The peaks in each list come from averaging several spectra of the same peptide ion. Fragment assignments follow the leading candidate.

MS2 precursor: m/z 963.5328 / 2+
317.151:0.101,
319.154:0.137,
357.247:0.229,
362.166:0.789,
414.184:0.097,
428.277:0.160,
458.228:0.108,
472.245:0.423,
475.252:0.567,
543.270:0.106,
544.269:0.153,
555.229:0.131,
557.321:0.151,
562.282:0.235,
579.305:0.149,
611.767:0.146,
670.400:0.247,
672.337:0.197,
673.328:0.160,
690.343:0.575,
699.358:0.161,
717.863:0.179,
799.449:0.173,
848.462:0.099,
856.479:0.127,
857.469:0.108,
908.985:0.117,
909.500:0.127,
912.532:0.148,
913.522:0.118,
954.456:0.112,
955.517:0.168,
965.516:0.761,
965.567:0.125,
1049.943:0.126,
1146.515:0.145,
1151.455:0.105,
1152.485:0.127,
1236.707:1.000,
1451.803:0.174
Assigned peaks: y3 = 357.247; y4 = 428.277; y5 = 557.321; y6 = 670.400; y7 = 799.449; y8 = 912.532; y11 = 1236.707; y13 = 1451.803; y15^2+ = 856.479; b3 = 362.166; b4 = 475.252; b5 = 562.282; b6 = 690.343; b5-18 = 544.269; b6-18 = 672.337; y8 isotope = 913.522
Possible peptides:
#1 DVFLSQPNLLELEAPIK - confident
Mods: none
Molecular formula: C89H144N20O27
Order not fixed by the main ion series: D1-V2, P7-L9, P15-K17

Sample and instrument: Sample from Zea mays. The technique used to fragment the peptides was CID.